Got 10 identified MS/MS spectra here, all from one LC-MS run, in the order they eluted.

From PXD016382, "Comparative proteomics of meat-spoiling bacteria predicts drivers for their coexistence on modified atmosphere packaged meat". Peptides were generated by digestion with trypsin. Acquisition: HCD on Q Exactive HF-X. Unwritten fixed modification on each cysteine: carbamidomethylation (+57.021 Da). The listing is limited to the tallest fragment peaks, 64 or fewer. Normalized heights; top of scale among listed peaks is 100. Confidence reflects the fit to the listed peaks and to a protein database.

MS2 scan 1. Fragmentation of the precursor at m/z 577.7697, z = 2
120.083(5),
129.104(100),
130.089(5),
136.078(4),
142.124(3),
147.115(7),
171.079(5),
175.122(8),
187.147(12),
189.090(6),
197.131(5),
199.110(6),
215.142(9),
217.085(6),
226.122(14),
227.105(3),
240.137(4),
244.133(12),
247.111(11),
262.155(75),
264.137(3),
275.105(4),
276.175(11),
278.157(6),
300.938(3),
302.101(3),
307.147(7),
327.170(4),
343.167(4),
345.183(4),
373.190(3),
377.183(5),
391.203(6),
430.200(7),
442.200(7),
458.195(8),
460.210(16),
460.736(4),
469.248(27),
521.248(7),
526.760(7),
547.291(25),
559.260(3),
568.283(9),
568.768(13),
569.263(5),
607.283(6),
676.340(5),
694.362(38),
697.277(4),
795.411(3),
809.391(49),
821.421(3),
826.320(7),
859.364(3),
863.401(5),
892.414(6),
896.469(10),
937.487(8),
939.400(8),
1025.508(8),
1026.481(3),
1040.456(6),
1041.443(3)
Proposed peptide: QYDNINEMK
Confidence: 90%
Chemical formula: C48H75N13O18S
Calculated mass: 1153.5074 Da
Precursor error: +15.1 ppm
Measured neutral mass: 1153.525 Da
Ion assignments:
120.083(5) <?>,
129.104(100) <?>,
130.089(5) <?>,
136.078(4) <immonium Y>,
142.124(3) <?>,
147.115(7) <y1>,
171.079(5) <?>,
175.122(8) <?>,
187.147(12) <?>,
189.090(6) <?>,
197.131(5) <?>,
199.110(6) <?>,
215.142(9) <?>,
217.085(6) <?>,
226.122(14) <?>,
227.105(3) <?>,
240.137(4) <?>,
244.133(12) <?>,
247.111(11) <?>,
262.155(75) <?>,
264.137(3) <a2>,
275.105(4) <b2-NH3>,
276.175(11) <?>,
278.157(6) <y2>,
300.938(3) <?>,
302.101(3) <?>,
307.147(7) <?>,
327.170(4) <?>,
343.167(4) <?>,
345.183(4) <?>,
373.190(3) <?>,
377.183(5) <?>,
391.203(6) <?>,
430.200(7) <?>,
442.200(7) <?>,
458.195(8) <?>,
460.210(16) <?>,
460.736(4) <?>,
469.248(27) <?>,
521.248(7) <y4>,
526.760(7) <?>,
547.291(25) <?>,
559.260(3) <?>,
568.283(9) <?>,
568.768(13) <?>,
569.263(5) <?>,
607.283(6) <?>,
676.340(5) <?>,
694.362(38) <?>,
697.277(4) <?>,
795.411(3) <?>,
809.391(49) <?>,
821.421(3) <?>,
826.320(7) <?>,
859.364(3) <b7-H2O>,
863.401(5) <y7>,
892.414(6) <?>,
896.469(10) <?>,
937.487(8) <?>,
939.400(8) <?>,
1025.508(8) <?>,
1026.481(3) <?>,
1040.456(6) <?>,
1041.443(3) <?>

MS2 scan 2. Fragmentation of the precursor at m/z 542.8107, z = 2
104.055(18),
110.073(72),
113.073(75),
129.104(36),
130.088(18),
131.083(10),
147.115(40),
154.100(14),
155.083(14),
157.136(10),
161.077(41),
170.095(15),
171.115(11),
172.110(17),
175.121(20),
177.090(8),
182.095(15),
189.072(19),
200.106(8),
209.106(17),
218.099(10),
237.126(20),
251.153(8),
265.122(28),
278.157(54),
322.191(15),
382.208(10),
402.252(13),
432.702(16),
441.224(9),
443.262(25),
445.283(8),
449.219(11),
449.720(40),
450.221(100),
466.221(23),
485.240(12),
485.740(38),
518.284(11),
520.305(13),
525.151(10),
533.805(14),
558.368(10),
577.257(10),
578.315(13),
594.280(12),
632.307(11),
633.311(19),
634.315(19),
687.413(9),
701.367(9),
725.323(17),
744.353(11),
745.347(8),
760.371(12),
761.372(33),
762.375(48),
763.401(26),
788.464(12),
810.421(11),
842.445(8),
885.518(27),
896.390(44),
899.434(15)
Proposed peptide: QAPTELANIK
Confidence: 90%
Chemical formula: C47H81N13O16
Calculated mass: 1083.5924 Da
Precursor error: +13.3 ppm
Measured neutral mass: 1083.607 Da
Ion assignments:
104.055(18) <?>,
110.073(72) <?>,
113.073(75) <?>,
129.104(36) <y1-H2O>,
130.088(18) <y1-NH3>,
131.083(10) <?>,
147.115(40) <y1>,
154.100(14) <?>,
155.083(14) <?>,
157.136(10) <?>,
161.077(41) <?>,
170.095(15) <?>,
171.115(11) <?>,
172.110(17) <a2>,
175.121(20) <?>,
177.090(8) <?>,
182.095(15) <b2-H2O>,
189.072(19) <?>,
200.106(8) <b2>,
209.106(17) <?>,
218.099(10) <?>,
237.126(20) <?>,
251.153(8) <?>,
265.122(28) <?>,
278.157(54) <?>,
322.191(15) <?>,
382.208(10) <?>,
402.252(13) <?>,
432.702(16) <?>,
441.224(9) <?>,
443.262(25) <y8(2+)>,
445.283(8) <y4>,
449.219(11) <?>,
449.720(40) <?>,
450.221(100) <?>,
466.221(23) <?>,
485.240(12) <?>,
485.740(38) <?>,
518.284(11) <?>,
520.305(13) <?>,
525.151(10) <?>,
533.805(14) <parent-H2O(2+)>,
558.368(10) <y5>,
577.257(10) <?>,
578.315(13) <?>,
594.280(12) <?>,
632.307(11) <?>,
633.311(19) <?>,
634.315(19) <?>,
687.413(9) <y6>,
701.367(9) <?>,
725.323(17) <?>,
744.353(11) <?>,
745.347(8) <?>,
760.371(12) <?>,
761.372(33) <?>,
762.375(48) <?>,
763.401(26) <?>,
788.464(12) <y7>,
810.421(11) <?>,
842.445(8) <?>,
885.518(27) <y8>,
896.390(44) <?>,
899.434(15) <?>
Probable co-eluting peptide: GMGNMQGMMK (2+, m/z 542.73): b2 (189.072), y2 (278.157), y4 (466.221), y5 (594.280), y6 (725.323), y8 (896.390)

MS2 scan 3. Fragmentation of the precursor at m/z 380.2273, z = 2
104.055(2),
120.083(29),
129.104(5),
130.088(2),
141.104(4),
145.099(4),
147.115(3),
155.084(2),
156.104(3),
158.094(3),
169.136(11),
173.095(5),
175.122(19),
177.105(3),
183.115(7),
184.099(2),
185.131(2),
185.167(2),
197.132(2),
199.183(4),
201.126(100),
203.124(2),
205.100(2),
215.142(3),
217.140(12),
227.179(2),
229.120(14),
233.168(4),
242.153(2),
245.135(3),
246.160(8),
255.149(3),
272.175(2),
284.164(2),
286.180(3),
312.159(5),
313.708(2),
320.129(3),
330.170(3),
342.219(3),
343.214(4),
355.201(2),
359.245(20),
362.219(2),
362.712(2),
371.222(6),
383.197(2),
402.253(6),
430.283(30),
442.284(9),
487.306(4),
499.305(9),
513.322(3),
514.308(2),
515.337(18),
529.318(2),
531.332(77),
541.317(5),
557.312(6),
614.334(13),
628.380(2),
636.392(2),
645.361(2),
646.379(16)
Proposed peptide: DLTALAR
Confidence: 99%
Chemical formula: C32H58N10O11
Calculated mass: 758.4287 Da
Precursor error: +15.0 ppm
Measured neutral mass: 758.440 Da
Ion assignments:
104.055(2) <?>,
120.083(29) <?>,
129.104(5) <?>,
130.088(2) <?>,
141.104(4) <?>,
145.099(4) <int. TA-CO>,
147.115(3) <?>,
155.084(2) <int. TA-H2O>,
156.104(3) <?>,
158.094(3) <y1-NH3>,
169.136(11) <?>,
173.095(5) <int. TA>,
175.122(19) <y1>,
177.105(3) <?>,
183.115(7) <?>,
184.099(2) <?>,
185.131(2) <int. AL>,
185.167(2) <?>,
197.132(2) <int. LT-H2O>,
199.183(4) <?>,
201.126(100) <a2>,
203.124(2) <?>,
205.100(2) <?>,
215.142(3) <int. LT>,
217.140(12) <?>,
227.179(2) <?>,
229.120(14) <b2>,
233.168(4) <?>,
242.153(2) <?>,
245.135(3) <?>,
246.160(8) <y2>,
255.149(3) <?>,
272.175(2) <?>,
284.164(2) <?>,
286.180(3) <int. LTA>,
312.159(5) <b3-H2O>,
313.708(2) <y6-H2O(2+)>,
320.129(3) <?>,
330.170(3) <b3>,
342.219(3) <y3-NH3>,
343.214(4) <?>,
355.201(2) <?>,
359.245(20) <y3>,
362.219(2) <?>,
362.712(2) <?>,
371.222(6) <parent-H2O(2+)>,
383.197(2) <b4-H2O>,
402.253(6) <?>,
430.283(30) <y4>,
442.284(9) <?>,
487.306(4) <?>,
499.305(9) <?>,
513.322(3) <y5-H2O>,
514.308(2) <y5-NH3>,
515.337(18) <?>,
529.318(2) <?>,
531.332(77) <y5>,
541.317(5) <?>,
557.312(6) <?>,
614.334(13) <?>,
628.380(2) <?>,
636.392(2) <?>,
645.361(2) <?>,
646.379(16) <?>

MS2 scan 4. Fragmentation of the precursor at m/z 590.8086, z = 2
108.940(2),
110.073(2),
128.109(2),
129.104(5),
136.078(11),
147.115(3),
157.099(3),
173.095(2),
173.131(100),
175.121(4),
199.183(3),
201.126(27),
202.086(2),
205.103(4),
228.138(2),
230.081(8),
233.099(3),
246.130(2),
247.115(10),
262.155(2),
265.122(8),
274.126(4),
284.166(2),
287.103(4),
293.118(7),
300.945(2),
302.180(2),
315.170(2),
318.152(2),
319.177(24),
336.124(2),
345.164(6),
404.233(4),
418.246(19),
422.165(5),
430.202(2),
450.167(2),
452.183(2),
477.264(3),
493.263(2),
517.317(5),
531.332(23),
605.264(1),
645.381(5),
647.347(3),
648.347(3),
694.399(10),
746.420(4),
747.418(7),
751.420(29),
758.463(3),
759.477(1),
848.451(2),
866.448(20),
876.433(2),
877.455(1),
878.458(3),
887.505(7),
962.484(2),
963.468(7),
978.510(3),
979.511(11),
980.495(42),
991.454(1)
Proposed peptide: SLNDGYLVGSR
Confidence: 99%
Chemical formula: C50H81N15O18
Calculated mass: 1179.5884 Da
Precursor error: +12.1 ppm
Measured neutral mass: 1179.603 Da
Ion assignments:
108.940(2) <?>,
110.073(2) <?>,
128.109(2) <?>,
129.104(5) <int. VG-CO>,
136.078(11) <immonium Y>,
147.115(3) <?>,
157.099(3) <int. VG>,
173.095(2) <?>,
173.131(100) <a2>,
175.121(4) <y1>,
199.183(3) <?>,
201.126(27) <b2>,
202.086(2) <int. ND-CO>,
205.103(4) <?>,
228.138(2) <int. LN>,
230.081(8) <int. ND>,
233.099(3) <?>,
246.130(2) <?>,
247.115(10) <?>,
262.155(2) <y2>,
265.122(8) <?>,
274.126(4) <?>,
284.166(2) <?>,
287.103(4) <int. NDG>,
293.118(7) <?>,
300.945(2) <?>,
302.180(2) <?>,
315.170(2) <b3>,
318.152(2) <?>,
319.177(24) <y3>,
336.124(2) <int. DGY>,
345.164(6) <?>,
404.233(4) <?>,
418.246(19) <y4>,
422.165(5) <?>,
430.202(2) <b4>,
450.167(2) <int. NDGY>,
452.183(2) <?>,
477.264(3) <?>,
493.263(2) <?>,
517.317(5) <?>,
531.332(23) <y5>,
605.264(1) <?>,
645.381(5) <?>,
647.347(3) <?>,
648.347(3) <?>,
694.399(10) <y6>,
746.420(4) <?>,
747.418(7) <?>,
751.420(29) <y7>,
758.463(3) <?>,
759.477(1) <?>,
848.451(2) <?>,
866.448(20) <y8>,
876.433(2) <?>,
877.455(1) <?>,
878.458(3) <?>,
887.505(7) <?>,
962.484(2) <y9-H2O>,
963.468(7) <y9-NH3>,
978.510(3) <?>,
979.511(11) <?>,
980.495(42) <y9>,
991.454(1) <?>
Probable co-eluting peptide: YEELQITAGR (2+, m/z 590.32): b2 (293.118), y4 (404.233), b3 (422.165), y5 (517.317), y6 (645.381), y7 (758.463), y8 (887.505)

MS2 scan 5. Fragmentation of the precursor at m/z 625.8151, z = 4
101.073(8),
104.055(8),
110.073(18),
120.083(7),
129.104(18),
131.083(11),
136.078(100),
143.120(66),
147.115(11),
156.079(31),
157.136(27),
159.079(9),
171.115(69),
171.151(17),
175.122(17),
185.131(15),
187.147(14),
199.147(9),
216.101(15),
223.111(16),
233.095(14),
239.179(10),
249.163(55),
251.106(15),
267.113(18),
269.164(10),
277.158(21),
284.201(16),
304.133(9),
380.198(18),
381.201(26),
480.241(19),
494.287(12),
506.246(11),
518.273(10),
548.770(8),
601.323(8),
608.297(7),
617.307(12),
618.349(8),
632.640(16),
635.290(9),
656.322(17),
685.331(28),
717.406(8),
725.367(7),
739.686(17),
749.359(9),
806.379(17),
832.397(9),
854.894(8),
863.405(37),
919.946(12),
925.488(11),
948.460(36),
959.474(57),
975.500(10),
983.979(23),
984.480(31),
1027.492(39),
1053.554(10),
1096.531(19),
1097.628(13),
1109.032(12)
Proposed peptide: VAIYSAGLNNTYHHPNIEAMER
Confidence: 99%
Chemical formula: C109H166N32O34S
Calculated mass: 2499.1965 Da
Precursor error: +13.9 ppm
Measured neutral mass: 2499.231 Da
Ion assignments:
101.073(8) <?>,
104.055(8) <immonium M>,
110.073(18) <immonium H>,
120.083(7) <?>,
129.104(18) <?>,
131.083(11) <int. SA-CO>,
136.078(100) <immonium Y>,
143.120(66) <a2>,
147.115(11) <?>,
156.079(31) <?>,
157.136(27) <int. AI-CO>,
159.079(9) <int. SA>,
171.115(69) <b2>,
171.151(17) <?>,
175.122(17) <y1>,
185.131(15) <int. AI>,
187.147(14) <?>,
199.147(9) <?>,
216.101(15) <int. NT>,
223.111(16) <int. YS-CO>,
233.095(14) <int. YS-H2O>,
239.179(10) <?>,
249.163(55) <int. IY-CO>,
251.106(15) <int. YS>,
267.113(18) <?>,
269.164(10) <?>,
277.158(21) <int. IY>,
284.201(16) <b3>,
304.133(9) <?>,
380.198(18) <?>,
381.201(26) <?>,
480.241(19) <y8(2+)>,
494.287(12) <?>,
506.246(11) <y4>,
518.273(10) <?>,
548.770(8) <y9(2+)>,
601.323(8) <?>,
608.297(7) <y10-H2O(2+)>,
617.307(12) <y10(2+)>,
618.349(8) <?>,
632.640(16) <y16(3+)>,
635.290(9) <y5>,
656.322(17) <y17(3+)>,
685.331(28) <y18(3+)>,
717.406(8) <?>,
725.367(7) <?>,
739.686(17) <y19(3+)>,
749.359(9) <y12(2+)>,
806.379(17) <y13(2+)>,
832.397(9) <?>,
854.894(8) <y14-NH3(2+)>,
863.405(37) <y14(2+)>,
919.946(12) <y15(2+)>,
925.488(11) <?>,
948.460(36) <y16(2+)>,
959.474(57) <y8>,
975.500(10) <?>,
983.979(23) <y17(2+)>,
984.480(31) <y17(2+) iso1>,
1027.492(39) <y18(2+)>,
1053.554(10) <?>,
1096.531(19) <y9>,
1097.628(13) <?>,
1109.032(12) <y19(2+)>

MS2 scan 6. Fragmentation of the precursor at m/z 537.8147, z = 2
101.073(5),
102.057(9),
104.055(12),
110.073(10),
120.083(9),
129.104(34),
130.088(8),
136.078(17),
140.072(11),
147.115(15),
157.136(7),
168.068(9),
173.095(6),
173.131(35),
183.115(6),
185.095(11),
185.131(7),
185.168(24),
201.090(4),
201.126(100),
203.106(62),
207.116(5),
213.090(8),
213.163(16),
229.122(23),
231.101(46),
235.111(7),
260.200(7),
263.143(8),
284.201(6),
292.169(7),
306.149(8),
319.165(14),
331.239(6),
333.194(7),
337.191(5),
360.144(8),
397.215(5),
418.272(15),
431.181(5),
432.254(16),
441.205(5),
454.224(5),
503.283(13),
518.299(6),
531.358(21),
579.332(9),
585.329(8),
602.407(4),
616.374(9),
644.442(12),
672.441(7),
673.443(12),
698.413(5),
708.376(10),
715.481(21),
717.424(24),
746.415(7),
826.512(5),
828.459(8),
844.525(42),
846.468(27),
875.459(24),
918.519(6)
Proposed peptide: TEEAILSALK
Confidence: 99%
Chemical formula: C47H83N11O17
Calculated mass: 1073.5968 Da
Precursor error: +16.7 ppm
Measured neutral mass: 1073.615 Da
Ion assignments:
101.073(5) <?>,
102.057(9) <immonium E>,
104.055(12) <?>,
110.073(10) <?>,
120.083(9) <?>,
129.104(34) <y1-H2O>,
130.088(8) <y1-NH3>,
136.078(17) <?>,
140.072(11) <?>,
147.115(15) <y1>,
157.136(7) <?>,
168.068(9) <?>,
173.095(6) <?>,
173.131(35) <?>,
183.115(6) <?>,
185.095(11) <?>,
185.131(7) <?>,
185.168(24) <?>,
201.090(4) <?>,
201.126(100) <?>,
203.106(62) <a2>,
207.116(5) <?>,
213.090(8) <b2-H2O>,
213.163(16) <?>,
229.122(23) <?>,
231.101(46) <b2>,
235.111(7) <?>,
260.200(7) <y2>,
263.143(8) <?>,
284.201(6) <?>,
292.169(7) <?>,
306.149(8) <?>,
319.165(14) <?>,
331.239(6) <y3>,
333.194(7) <?>,
337.191(5) <?>,
360.144(8) <b3>,
397.215(5) <?>,
418.272(15) <y4>,
431.181(5) <b4>,
432.254(16) <?>,
441.205(5) <?>,
454.224(5) <?>,
503.283(13) <?>,
518.299(6) <?>,
531.358(21) <y5>,
579.332(9) <?>,
585.329(8) <?>,
602.407(4) <?>,
616.374(9) <?>,
644.442(12) <y6>,
672.441(7) <?>,
673.443(12) <?>,
698.413(5) <?>,
708.376(10) <?>,
715.481(21) <y7>,
717.424(24) <?>,
746.415(7) <?>,
826.512(5) <y8-H2O>,
828.459(8) <?>,
844.525(42) <y8>,
846.468(27) <?>,
875.459(24) <?>,
918.519(6) <?>
Probable co-eluting peptide: DLETLALGDK (2+, m/z 537.79): b2 (229.122), y3 (319.165), y4 (432.254), y6 (616.374), y7 (717.424), y8 (846.468)

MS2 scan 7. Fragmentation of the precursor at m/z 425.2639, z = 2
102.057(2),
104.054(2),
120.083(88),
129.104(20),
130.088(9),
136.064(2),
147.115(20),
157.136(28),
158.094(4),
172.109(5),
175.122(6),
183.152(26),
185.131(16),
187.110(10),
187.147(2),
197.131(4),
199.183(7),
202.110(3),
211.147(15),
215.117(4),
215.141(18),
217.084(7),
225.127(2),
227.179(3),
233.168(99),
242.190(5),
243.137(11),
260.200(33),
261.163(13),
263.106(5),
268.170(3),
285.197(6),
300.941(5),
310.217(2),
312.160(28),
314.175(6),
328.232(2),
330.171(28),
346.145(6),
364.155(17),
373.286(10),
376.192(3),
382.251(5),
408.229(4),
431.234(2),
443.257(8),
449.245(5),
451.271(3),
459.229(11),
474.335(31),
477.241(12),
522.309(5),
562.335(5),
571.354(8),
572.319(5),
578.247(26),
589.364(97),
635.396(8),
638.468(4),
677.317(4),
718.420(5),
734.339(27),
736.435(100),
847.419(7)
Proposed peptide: LFDTLLK
Confidence: 99%
Chemical formula: C41H68N8O11
Calculated mass: 848.5008 Da
Precursor error: +14.7 ppm
Measured neutral mass: 848.513 Da
Ion assignments:
102.057(2) <?>,
104.054(2) <?>,
120.083(88) <immonium F>,
129.104(20) <y1-H2O>,
130.088(9) <y1-NH3>,
136.064(2) <?>,
147.115(20) <y1>,
157.136(28) <?>,
158.094(4) <?>,
172.109(5) <?>,
175.122(6) <?>,
183.152(26) <?>,
185.131(16) <?>,
187.110(10) <?>,
187.147(2) <int. TL-CO>,
197.131(4) <int. TL-H2O>,
199.183(7) <int. LL-CO>,
202.110(3) <?>,
211.147(15) <?>,
215.117(4) <?>,
215.141(18) <int. TL>,
217.084(7) <int. DT>,
225.127(2) <?>,
227.179(3) <int. LL>,
233.168(99) <a2>,
242.190(5) <y2-H2O>,
243.137(11) <?>,
260.200(33) <y2>,
261.163(13) <b2>,
263.106(5) <int. FD>,
268.170(3) <?>,
285.197(6) <?>,
300.941(5) <?>,
310.217(2) <?>,
312.160(28) <int. DTL-H2O>,
314.175(6) <?>,
328.232(2) <?>,
330.171(28) <int. DTL>,
346.145(6) <int. FDT-H2O>,
364.155(17) <int. FDT>,
373.286(10) <y3>,
376.192(3) <b3>,
382.251(5) <?>,
408.229(4) <?>,
431.234(2) <?>,
443.257(8) <int. DTLL>,
449.245(5) <a4>,
451.271(3) <?>,
459.229(11) <b4-H2O>,
474.335(31) <y4>,
477.241(12) <b4>,
522.309(5) <?>,
562.335(5) <?>,
571.354(8) <y5-H2O>,
572.319(5) <b5-H2O>,
578.247(26) <?>,
589.364(97) <y5>,
635.396(8) <?>,
638.468(4) <?>,
677.317(4) <?>,
718.420(5) <y6-H2O>,
734.339(27) <?>,
736.435(100) <y6>,
847.419(7) <?>

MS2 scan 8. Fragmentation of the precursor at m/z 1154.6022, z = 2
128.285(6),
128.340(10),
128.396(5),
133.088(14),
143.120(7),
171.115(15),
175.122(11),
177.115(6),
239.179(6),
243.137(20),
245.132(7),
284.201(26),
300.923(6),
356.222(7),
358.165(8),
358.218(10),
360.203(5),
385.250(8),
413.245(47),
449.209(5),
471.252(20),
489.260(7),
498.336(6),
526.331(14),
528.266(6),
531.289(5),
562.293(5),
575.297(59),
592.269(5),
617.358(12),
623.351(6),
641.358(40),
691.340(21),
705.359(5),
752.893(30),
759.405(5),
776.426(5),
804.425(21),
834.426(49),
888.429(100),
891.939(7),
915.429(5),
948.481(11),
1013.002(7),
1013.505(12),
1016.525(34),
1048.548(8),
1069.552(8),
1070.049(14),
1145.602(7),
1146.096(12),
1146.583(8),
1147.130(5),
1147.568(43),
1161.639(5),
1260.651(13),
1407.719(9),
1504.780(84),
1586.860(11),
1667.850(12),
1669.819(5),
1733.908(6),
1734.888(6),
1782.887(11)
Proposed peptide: AVIELDYPFIMKPTDSQGQR
Confidence: 99%
Chemical formula: C103H162N26O32S
Calculated mass: 2307.1569 Da
Precursor error: +14.3 ppm
Measured neutral mass: 2307.190 Da
Ion assignments:
128.285(6) <?>,
128.340(10) <?>,
128.396(5) <?>,
133.088(14) <?>,
143.120(7) <a2>,
171.115(15) <b2>,
175.122(11) <y1>,
177.115(6) <?>,
239.179(6) <?>,
243.137(20) <int. IE>,
245.132(7) <int. PF>,
284.201(26) <b3>,
300.923(6) <?>,
356.222(7) <int. IEL>,
358.165(8) <int. ELD>,
358.218(10) <int. PFI>,
360.203(5) <y3>,
385.250(8) <a4>,
413.245(47) <b4>,
449.209(5) <?>,
471.252(20) <int. IELD>,
489.260(7) <int. PFIM>,
498.336(6) <a5>,
526.331(14) <b5>,
528.266(6) <?>,
531.289(5) <?>,
562.293(5) <?>,
575.297(59) <y5>,
592.269(5) <?>,
617.358(12) <int. PFIMK>,
623.351(6) <b6-H2O>,
641.358(40) <b6>,
691.340(21) <?>,
705.359(5) <?>,
752.893(30) <y13(2+)>,
759.405(5) <?>,
776.426(5) <a7>,
804.425(21) <b7>,
834.426(49) <y14(2+)>,
888.429(100) <y8>,
891.939(7) <y15(2+)>,
915.429(5) <?>,
948.481(11) <y16(2+)>,
1013.002(7) <y17(2+)>,
1013.505(12) <y17(2+) iso1>,
1016.525(34) <y9>,
1048.548(8) <b9>,
1069.552(8) <y18(2+)>,
1070.049(14) <y18(2+) iso1>,
1145.602(7) <parent-H2O(2+)>,
1146.096(12) <parent-NH3(2+)>,
1146.583(8) <?>,
1147.130(5) <?>,
1147.568(43) <y10>,
1161.639(5) <b10>,
1260.651(13) <y11>,
1407.719(9) <y12>,
1504.780(84) <y13>,
1586.860(11) <?>,
1667.850(12) <y14>,
1669.819(5) <?>,
1733.908(6) <b15>,
1734.888(6) <?>,
1782.887(11) <y15>

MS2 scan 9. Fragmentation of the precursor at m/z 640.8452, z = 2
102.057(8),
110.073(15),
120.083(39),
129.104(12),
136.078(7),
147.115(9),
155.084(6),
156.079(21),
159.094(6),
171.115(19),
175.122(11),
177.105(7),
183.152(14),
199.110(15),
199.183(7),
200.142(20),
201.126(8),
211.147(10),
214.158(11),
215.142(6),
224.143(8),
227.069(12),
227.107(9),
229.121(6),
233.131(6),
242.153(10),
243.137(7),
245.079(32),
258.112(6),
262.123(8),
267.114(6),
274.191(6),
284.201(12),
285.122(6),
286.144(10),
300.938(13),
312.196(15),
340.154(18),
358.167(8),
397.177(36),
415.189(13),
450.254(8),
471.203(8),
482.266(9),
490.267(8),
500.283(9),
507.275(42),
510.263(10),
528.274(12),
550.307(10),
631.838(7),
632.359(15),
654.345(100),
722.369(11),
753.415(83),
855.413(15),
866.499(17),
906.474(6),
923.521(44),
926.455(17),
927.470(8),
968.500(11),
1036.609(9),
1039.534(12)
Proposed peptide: EDLGLVFGGAFR
Confidence: 99%
Chemical formula: C59H89N15O17
Calculated mass: 1279.6561 Da
Precursor error: +15.4 ppm
Measured neutral mass: 1279.676 Da
Ion assignments:
102.057(8) <a1>,
110.073(15) <?>,
120.083(39) <immonium F>,
129.104(12) <?>,
136.078(7) <?>,
147.115(9) <?>,
155.084(6) <?>,
156.079(21) <?>,
159.094(6) <?>,
171.115(19) <int. LG>,
175.122(11) <y1>,
177.105(7) <?>,
183.152(14) <?>,
199.110(15) <?>,
199.183(7) <?>,
200.142(20) <?>,
201.126(8) <int. DL-CO>,
211.147(10) <?>,
214.158(11) <?>,
215.142(6) <?>,
224.143(8) <?>,
227.069(12) <b2-H2O>,
227.107(9) <?>,
229.121(6) <int. DL>,
233.131(6) <?>,
242.153(10) <?>,
243.137(7) <?>,
245.079(32) <b2>,
258.112(6) <?>,
262.123(8) <int. FGG>,
267.114(6) <?>,
274.191(6) <?>,
284.201(12) <int. LGL>,
285.122(6) <?>,
286.144(10) <int. DLG>,
300.938(13) <?>,
312.196(15) <?>,
340.154(18) <b3-H2O>,
358.167(8) <b3>,
397.177(36) <b4-H2O>,
415.189(13) <b4>,
450.254(8) <y4>,
471.203(8) <?>,
482.266(9) <?>,
490.267(8) <?>,
500.283(9) <?>,
507.275(42) <y5>,
510.263(10) <b5-H2O>,
528.274(12) <b5>,
550.307(10) <?>,
631.838(7) <parent-H2O(2+)>,
632.359(15) <?>,
654.345(100) <y6>,
722.369(11) <?>,
753.415(83) <y7>,
855.413(15) <?>,
866.499(17) <y8>,
906.474(6) <?>,
923.521(44) <y9>,
926.455(17) <?>,
927.470(8) <?>,
968.500(11) <?>,
1036.609(9) <y10>,
1039.534(12) <?>

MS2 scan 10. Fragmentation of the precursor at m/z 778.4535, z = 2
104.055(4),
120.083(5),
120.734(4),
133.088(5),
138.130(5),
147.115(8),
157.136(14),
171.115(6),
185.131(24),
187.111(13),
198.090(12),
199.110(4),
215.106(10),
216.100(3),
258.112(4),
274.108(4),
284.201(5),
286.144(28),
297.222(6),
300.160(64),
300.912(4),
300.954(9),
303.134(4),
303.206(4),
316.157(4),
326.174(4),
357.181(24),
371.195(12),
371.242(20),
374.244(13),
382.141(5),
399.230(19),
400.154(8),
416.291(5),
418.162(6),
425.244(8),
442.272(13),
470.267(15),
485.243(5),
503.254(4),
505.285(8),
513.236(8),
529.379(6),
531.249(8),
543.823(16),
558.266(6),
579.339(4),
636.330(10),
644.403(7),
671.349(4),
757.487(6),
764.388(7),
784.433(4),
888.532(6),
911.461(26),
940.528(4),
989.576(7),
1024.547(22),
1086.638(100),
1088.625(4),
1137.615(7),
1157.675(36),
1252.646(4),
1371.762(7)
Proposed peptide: LADVAPTMLDLLGVK
Confidence: 99%
Chemical formula: C70H122N16O21S
Calculated mass: 1554.8691 Da
Precursor error: +15.0 ppm
Measured neutral mass: 1554.892 Da
Ion assignments:
104.055(4) <immonium M>,
120.083(5) <?>,
120.734(4) <?>,
133.088(5) <?>,
138.130(5) <?>,
147.115(8) <y1>,
157.136(14) <a2>,
171.115(6) <int. VA>,
185.131(24) <b2>,
187.111(13) <int. DV-CO>,
198.090(12) <?>,
199.110(4) <int. PT>,
215.106(10) <int. DV>,
216.100(3) <?>,
258.112(4) <?>,
274.108(4) <?>,
284.201(5) <int. LLG>,
286.144(28) <int. ADV>,
297.222(6) <?>,
300.160(64) <b3>,
300.912(4) <?>,
300.954(9) <?>,
303.134(4) <?>,
303.206(4) <y3>,
316.157(4) <?>,
326.174(4) <?>,
357.181(24) <int. ADVA>,
371.195(12) <?>,
371.242(20) <?>,
374.244(13) <?>,
382.141(5) <?>,
399.230(19) <b4>,
400.154(8) <?>,
416.291(5) <y4>,
418.162(6) <?>,
425.244(8) <?>,
442.272(13) <a5>,
470.267(15) <b5>,
485.243(5) <?>,
503.254(4) <?>,
505.285(8) <?>,
513.236(8) <?>,
529.379(6) <y5>,
531.249(8) <?>,
543.823(16) <y10(2+)>,
558.266(6) <int. PTMLD>,
579.339(4) <y11(2+)>,
636.330(10) <?>,
644.403(7) <y6>,
671.349(4) <int. PTMLDL>,
757.487(6) <y7>,
764.388(7) <?>,
784.433(4) <?>,
888.532(6) <y8>,
911.461(26) <?>,
940.528(4) <?>,
989.576(7) <y9>,
1024.547(22) <?>,
1086.638(100) <y10>,
1088.625(4) <?>,
1137.615(7) <?>,
1157.675(36) <y11>,
1252.646(4) <?>,
1371.762(7) <y13>
Probable co-eluting peptide: GSASDIIFQMMGGLK (2+, m/z 777.90): b3 (216.100), b4 (303.134), y4 (374.244), b5 (418.162), y5 (505.285), b6 (531.249), y6 (636.330), y7 (764.388), y8 (911.461), y9 (1024.547)